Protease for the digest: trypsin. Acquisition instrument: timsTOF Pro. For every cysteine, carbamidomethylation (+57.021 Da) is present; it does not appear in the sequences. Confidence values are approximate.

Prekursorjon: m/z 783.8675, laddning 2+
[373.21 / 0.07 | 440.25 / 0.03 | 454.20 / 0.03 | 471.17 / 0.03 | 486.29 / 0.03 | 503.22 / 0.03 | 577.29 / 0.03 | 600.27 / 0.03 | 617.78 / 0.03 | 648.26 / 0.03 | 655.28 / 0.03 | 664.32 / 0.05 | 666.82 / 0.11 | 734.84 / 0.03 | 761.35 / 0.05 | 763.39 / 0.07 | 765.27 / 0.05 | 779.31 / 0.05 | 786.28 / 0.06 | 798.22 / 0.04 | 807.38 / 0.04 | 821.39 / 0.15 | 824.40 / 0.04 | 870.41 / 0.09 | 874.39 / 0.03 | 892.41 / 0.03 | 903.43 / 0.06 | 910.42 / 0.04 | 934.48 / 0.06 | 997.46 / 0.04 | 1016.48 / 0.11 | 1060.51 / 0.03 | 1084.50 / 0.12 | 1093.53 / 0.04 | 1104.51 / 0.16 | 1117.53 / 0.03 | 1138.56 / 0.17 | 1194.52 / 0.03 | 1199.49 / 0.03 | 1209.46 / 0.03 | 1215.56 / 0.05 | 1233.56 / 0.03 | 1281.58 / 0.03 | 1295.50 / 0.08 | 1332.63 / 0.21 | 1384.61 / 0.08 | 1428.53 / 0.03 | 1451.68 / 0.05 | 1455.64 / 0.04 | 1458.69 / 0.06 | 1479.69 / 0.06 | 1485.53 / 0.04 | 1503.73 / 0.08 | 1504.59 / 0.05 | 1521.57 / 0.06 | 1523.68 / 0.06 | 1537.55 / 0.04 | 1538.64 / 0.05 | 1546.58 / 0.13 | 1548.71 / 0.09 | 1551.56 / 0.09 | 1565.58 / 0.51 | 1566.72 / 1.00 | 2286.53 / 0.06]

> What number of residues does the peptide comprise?
Length: 13 residues.

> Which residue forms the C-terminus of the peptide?
K, lysine.

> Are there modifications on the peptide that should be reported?
Nope.

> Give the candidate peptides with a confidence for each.
SFVESFHSLCPEK
Confidence in the match: near certain

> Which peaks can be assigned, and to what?
mz,ion
373.21,y(3)
666.82,y(11)++
870.41,y(7)
1016.48,b(9)-H2O
1104.51,y(9)
1194.52,b(10)
1233.56,y(10)
1332.63,y(11)
1479.69,y(12)
1566.72,prec

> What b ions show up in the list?
b10.

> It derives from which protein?
Chromosome 12 open reading frame 10 (LOC109113579, A0A8C2BLQ3, Cyprinus carpio), residues 86 to 98.

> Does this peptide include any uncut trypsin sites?
There are none.